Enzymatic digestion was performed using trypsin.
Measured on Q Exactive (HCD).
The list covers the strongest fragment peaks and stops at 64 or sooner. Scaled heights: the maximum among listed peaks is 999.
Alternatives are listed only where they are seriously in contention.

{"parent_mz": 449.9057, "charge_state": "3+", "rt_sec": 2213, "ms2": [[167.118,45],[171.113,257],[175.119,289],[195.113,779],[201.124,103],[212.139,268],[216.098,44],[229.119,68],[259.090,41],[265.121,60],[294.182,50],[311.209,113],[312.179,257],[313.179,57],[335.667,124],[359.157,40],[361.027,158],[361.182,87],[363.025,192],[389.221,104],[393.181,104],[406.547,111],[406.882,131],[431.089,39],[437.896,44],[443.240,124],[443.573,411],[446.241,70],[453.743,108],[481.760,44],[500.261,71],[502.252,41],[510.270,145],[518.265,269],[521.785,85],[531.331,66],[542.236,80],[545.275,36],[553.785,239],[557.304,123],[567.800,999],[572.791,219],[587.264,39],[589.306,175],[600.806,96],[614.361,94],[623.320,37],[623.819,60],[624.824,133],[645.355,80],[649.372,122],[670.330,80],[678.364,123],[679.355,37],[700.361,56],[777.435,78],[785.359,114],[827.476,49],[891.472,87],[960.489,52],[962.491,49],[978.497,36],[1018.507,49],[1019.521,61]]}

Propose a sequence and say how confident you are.
VAASGANVM(ox)EVKR
Est. probability: 0.99

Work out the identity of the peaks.
171.113 [b2], 175.119 [y1], 216.098 [int. ASG], 389.221 [y6^2], 446.241 [y7^2], 481.760 [y8^2], 510.270 [y9^2], 521.785 [y10-CH4SO^2], 531.331 [y4], 545.275 [y10-NH3^2], 553.785 [y10^2], 557.304 [y11-CH4SO^2], 589.306 [y11^2], 614.361 [y5-CH4SO], 624.824 [y12^2], 678.364 [y5], 777.435 [y6], 827.476 [y7-CH4SO], 891.472 [y7], 1019.521 [y9]

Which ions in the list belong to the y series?
y1, y4, y5, y6, y7, y8, y9, y10, y11 and y12.

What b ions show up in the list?
b2.